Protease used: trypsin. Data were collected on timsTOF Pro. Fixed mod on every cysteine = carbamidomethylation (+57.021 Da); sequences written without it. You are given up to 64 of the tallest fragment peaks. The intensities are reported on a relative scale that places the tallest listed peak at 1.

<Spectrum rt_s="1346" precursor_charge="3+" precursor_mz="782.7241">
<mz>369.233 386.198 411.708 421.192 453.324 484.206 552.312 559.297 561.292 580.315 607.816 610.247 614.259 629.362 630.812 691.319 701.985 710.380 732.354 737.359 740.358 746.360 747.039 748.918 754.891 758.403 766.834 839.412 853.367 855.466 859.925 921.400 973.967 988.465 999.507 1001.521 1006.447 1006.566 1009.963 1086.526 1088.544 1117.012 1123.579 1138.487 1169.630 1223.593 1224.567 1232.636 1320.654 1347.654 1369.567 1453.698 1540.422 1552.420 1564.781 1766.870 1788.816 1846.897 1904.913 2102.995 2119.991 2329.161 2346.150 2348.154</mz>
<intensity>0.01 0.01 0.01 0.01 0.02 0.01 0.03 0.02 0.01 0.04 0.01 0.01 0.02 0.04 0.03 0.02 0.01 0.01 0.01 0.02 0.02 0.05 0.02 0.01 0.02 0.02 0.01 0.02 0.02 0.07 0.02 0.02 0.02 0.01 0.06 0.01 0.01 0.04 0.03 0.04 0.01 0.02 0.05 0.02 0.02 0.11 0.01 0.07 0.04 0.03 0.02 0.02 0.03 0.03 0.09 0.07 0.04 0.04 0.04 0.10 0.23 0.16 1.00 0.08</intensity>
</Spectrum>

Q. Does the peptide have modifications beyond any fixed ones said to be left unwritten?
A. No modifications to list.

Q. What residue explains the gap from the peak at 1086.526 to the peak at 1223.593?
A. The difference is 137.067, which corresponds to histidine (H), residue mass 137.059.

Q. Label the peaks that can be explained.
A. y6 = 629.362; y7 = 758.403; y8 = 855.466; y10 = 999.507; y11 = 1086.526; y12 = 1223.593; y16 = 1766.870; y18++ = 1009.963; y19 = 2119.991; b5 = 580.315; b9 = 1123.579; b10++ = 630.812; b11 = 1347.654; b13++ = 746.360; b16 = 1788.816; b19 = 2102.995; b7-H2O++ = 411.708; b13-H2O++ = 737.359; a5 = 552.312; parent = 2346.150; int. PEAGE = 484.206

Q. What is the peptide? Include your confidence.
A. IITDHPYPWHSGSPEAGEKPK, 99%

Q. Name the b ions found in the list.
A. b5, b9, b10, b11, b13, b16 and b19.

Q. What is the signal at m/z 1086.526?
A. The identity of the m/z 1086.526 peak is y11: the last 11 residues (SGSPEAGEKPK), charge 1+.

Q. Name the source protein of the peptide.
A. DEAD-box ATP-dependent RNA helicase RhpA (SAMN05444388_10243, A0A1M5ICJ9), residues 370 to 390.